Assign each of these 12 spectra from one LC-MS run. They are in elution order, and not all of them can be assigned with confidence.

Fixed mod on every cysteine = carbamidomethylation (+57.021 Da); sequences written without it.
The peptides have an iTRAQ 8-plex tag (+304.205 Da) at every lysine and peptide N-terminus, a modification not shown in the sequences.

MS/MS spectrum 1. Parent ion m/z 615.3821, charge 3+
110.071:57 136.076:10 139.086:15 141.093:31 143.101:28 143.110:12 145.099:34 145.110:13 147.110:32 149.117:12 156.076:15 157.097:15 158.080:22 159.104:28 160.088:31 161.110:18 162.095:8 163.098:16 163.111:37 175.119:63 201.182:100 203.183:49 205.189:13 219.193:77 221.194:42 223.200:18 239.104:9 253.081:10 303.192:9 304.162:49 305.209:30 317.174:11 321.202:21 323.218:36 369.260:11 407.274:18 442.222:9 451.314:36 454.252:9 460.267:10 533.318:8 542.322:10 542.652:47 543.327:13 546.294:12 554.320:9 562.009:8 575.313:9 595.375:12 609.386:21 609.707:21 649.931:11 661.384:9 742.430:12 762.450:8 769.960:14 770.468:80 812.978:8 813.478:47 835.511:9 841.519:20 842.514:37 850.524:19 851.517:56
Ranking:
* KKEIEER (possible, 45%)
Measured neutral mass: 1843.124 Da
Marked peaks:
175.119  y1+
304.162  y2+
369.260  b1++
554.320  y6++
609.386  parent-H2O+++
609.707  parent-NH3+++
649.931  b3++
835.511  b6++

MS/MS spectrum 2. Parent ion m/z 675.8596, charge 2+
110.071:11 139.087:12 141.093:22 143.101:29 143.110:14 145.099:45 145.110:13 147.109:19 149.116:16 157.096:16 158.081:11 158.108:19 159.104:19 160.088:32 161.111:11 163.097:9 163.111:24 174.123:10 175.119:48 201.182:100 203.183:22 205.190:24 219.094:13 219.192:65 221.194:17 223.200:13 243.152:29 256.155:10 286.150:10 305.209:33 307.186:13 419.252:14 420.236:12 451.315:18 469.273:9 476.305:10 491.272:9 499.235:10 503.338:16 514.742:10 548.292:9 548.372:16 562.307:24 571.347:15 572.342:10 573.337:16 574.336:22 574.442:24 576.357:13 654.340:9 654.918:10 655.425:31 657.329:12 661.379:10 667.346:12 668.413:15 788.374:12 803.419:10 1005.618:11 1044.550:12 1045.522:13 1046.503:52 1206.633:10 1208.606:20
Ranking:
* NEIQMQQR (possible, 40%)
Measured neutral mass: 1349.705 Da
Marked peaks:
175.119  y1+
286.150  y2-NH3+
305.209  cleaved tag
419.252  b1+
548.292  b2+
661.379  b3+
667.346  parent-NH3++
803.419  y6+

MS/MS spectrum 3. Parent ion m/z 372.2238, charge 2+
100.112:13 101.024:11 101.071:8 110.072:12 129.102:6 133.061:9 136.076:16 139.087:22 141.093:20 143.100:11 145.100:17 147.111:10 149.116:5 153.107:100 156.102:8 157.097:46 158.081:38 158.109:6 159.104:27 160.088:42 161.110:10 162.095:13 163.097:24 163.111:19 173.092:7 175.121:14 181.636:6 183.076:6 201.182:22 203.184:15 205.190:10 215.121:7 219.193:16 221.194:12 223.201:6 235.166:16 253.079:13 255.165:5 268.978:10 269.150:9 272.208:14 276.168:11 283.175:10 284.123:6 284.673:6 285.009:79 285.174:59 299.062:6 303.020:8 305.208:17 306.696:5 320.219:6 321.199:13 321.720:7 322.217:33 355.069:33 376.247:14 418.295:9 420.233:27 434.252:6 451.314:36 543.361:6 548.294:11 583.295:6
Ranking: unassigned
Measured neutral mass: 742.433 Da

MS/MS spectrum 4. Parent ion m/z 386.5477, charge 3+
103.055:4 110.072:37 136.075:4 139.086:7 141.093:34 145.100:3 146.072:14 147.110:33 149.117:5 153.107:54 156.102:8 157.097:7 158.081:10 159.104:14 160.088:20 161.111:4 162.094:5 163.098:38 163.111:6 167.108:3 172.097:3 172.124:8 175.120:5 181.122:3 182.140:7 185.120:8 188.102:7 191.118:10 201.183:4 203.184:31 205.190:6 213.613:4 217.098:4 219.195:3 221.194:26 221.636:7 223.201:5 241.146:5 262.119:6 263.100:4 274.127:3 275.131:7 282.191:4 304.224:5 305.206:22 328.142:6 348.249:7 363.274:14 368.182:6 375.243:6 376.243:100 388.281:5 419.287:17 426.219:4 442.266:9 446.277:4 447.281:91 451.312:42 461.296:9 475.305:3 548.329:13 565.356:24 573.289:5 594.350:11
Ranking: no confident match
Measured neutral mass: 1156.621 Da

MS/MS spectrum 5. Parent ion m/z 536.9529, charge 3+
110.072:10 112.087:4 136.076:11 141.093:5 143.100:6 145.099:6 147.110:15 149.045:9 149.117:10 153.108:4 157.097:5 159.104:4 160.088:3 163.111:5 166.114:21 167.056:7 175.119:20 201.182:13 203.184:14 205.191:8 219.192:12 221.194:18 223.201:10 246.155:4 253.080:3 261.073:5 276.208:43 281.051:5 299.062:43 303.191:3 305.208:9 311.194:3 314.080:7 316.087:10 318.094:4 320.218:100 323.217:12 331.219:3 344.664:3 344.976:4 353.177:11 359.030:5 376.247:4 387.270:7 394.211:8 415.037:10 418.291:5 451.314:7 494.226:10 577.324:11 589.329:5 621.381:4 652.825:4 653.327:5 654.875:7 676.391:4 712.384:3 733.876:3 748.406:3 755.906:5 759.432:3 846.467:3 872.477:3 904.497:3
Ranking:
* ASNVLDQMDRR (possible, 55%)
Measured neutral mass: 1607.837 Da
Marked peaks:
112.087  imm(R-NH3)
166.114  y2++
175.119  y1+
331.219  y2+
344.664  y5-NH3++
353.177  y5++
376.247  b1+
577.324  b3+
676.391  b4+
904.497  b6+

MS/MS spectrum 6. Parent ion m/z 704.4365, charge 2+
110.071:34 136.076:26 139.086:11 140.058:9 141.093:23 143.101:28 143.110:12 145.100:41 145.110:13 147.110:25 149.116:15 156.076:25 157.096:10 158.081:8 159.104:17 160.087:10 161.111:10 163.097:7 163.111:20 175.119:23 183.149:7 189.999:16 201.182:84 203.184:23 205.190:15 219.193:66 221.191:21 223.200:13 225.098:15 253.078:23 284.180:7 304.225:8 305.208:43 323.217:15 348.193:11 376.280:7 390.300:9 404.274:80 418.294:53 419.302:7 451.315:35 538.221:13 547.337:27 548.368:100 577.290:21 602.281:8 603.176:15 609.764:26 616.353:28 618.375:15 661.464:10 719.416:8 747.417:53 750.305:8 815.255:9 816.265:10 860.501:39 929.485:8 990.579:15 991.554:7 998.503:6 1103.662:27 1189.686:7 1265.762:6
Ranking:
* IEAEIPK (likely, 80%)
Measured neutral mass: 1406.858 Da
Marked peaks:
390.300  a1+
418.294  b1+
451.315  y1+
547.337  b2+
548.368  y2+
618.375  b3+
661.464  y3+
747.417  b4+
860.501  b5+
990.579  y6+

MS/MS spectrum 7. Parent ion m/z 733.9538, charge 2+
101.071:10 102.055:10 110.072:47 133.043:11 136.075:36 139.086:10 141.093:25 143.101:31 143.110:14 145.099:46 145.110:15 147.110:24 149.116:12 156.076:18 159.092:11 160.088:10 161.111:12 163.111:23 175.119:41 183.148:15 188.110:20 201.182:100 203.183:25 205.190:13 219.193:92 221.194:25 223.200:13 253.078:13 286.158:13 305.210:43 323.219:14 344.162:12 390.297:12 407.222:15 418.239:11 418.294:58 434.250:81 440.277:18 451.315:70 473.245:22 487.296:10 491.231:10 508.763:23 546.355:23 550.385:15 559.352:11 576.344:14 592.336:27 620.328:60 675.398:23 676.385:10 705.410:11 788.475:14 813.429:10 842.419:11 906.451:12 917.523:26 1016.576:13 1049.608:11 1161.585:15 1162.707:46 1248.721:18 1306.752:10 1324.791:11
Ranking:
* LQELEVK (likely, 75%)
Measured neutral mass: 1465.893 Da
Marked peaks:
101.071  imm(Q)
102.055  imm(E)
305.210  cleaved tag
390.297  a1+
418.294  b1+
451.315  y1+
546.355  b2+
550.385  y2+
675.398  b3+
788.475  b4+
917.523  b5+
1016.576  b6+
1049.608  y6+

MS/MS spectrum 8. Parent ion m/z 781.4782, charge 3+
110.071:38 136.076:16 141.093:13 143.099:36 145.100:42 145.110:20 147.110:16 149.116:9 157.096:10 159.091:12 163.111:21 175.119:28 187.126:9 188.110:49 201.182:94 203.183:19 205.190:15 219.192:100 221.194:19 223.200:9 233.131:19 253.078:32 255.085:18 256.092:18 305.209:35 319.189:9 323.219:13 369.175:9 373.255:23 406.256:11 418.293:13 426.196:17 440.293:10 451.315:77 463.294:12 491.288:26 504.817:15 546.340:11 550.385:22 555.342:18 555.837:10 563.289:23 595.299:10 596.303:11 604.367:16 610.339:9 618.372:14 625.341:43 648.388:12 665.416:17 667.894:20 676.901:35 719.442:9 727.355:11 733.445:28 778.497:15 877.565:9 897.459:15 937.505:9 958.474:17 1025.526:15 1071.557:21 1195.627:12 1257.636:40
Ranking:
* KAAETVSGLVLDVK (probable, 90%)
Mods: only the fixed ones
Calculated mass: 2341.4349 Da
Measured neutral mass: 2341.413 Da
Marked peaks:
440.293  b3++
451.315  y1+
504.817  b4++
546.340  b5-H2O++
550.385  y2+
555.342  b5++
648.388  b7++
665.416  y3+
667.894  b8-H2O++
676.901  b8++
733.445  b9++
778.497  y4+
877.565  y5+

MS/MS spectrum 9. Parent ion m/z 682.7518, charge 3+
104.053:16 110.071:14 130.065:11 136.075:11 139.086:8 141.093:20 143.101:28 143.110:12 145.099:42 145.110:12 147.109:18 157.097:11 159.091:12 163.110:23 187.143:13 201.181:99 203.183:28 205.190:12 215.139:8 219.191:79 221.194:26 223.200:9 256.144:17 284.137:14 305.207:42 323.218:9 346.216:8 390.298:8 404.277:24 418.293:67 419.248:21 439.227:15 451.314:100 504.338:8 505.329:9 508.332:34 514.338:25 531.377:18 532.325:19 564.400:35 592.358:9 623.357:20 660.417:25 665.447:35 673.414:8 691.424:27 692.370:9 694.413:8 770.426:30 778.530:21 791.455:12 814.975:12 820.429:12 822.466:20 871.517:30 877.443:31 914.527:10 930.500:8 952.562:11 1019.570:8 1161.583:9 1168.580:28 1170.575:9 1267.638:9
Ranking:
* ILEMIDSGKK (likely, 80%)
Measured neutral mass: 2045.234 Da
Marked peaks:
104.053  imm(M)
390.298  a1+
418.293  b1+
451.314  y1+
505.329  y4-H2O++
514.338  y4++
531.377  b2+
660.417  b3+
791.455  b4+
814.975  y9++
1019.570  b6+
Another precursor seems to contribute: VTSVMSSDGVLTIK (3+), giving y2+ 564.400, b3+ 592.358, y3+ 665.447, b4+ 691.424, y4+ 778.530, b5+ 822.466, b9+ 1168.580, b10+ 1267.638

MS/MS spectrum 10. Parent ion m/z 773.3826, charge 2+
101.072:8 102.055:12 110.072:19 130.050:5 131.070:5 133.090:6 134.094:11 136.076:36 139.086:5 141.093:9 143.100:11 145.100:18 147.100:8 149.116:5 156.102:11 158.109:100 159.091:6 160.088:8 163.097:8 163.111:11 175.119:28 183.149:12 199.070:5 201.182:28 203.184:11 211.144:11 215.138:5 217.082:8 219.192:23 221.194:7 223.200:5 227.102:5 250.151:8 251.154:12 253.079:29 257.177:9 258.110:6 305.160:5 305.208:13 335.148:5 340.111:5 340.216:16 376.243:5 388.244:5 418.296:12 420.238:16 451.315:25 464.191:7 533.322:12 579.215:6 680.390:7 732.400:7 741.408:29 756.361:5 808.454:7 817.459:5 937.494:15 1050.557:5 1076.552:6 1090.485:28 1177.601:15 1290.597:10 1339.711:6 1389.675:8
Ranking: unassigned
Measured neutral mass: 1544.751 Da

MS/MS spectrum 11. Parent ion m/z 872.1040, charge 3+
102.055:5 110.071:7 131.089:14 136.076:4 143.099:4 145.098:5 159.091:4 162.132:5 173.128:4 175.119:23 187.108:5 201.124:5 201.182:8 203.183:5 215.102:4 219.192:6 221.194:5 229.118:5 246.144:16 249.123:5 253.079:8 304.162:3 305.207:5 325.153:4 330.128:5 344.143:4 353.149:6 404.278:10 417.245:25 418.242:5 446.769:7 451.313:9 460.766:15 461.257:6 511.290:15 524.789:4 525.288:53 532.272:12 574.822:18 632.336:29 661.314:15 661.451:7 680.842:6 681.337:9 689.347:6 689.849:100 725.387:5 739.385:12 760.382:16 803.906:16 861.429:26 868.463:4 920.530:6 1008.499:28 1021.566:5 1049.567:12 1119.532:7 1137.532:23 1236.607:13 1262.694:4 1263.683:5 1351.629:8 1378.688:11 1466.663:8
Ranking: unknown
Measured neutral mass: 2613.290 Da

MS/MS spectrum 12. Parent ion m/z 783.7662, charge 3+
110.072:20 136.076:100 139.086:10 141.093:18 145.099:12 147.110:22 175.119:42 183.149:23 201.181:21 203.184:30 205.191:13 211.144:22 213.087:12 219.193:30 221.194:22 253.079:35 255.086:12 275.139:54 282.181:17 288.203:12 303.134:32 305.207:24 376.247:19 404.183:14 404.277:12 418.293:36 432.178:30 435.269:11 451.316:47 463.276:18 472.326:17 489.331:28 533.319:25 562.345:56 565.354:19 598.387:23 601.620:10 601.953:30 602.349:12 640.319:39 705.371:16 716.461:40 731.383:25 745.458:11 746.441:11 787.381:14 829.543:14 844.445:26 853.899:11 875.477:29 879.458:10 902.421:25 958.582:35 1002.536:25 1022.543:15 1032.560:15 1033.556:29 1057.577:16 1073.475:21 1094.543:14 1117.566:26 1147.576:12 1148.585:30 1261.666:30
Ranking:
* AILNIEISDDTDFFK (probable, 90%)
Mods: only the fixed ones
Calculated mass: 2348.2725 Da
Taxon: Penaeus vannamei
Measured neutral mass: 2348.277 Da
Marked peaks:
376.247  b1+
451.316  y1+
489.331  b2+
598.387  y2+
716.461  b4+
745.458  y3+
829.543  b5+
958.582  b6+

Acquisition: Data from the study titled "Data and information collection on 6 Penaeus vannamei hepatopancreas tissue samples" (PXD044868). This one is from Penaeus vannamei. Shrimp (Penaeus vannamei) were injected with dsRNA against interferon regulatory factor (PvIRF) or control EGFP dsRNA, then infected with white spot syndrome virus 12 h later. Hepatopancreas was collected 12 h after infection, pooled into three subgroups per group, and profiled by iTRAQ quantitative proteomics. Sample details: material: hepatopancreas; treatment: white spot syndrome virus infection; time: 12 h post infection. Cleavage enzyme: trypsin. Source instrument: Q Exactive HF.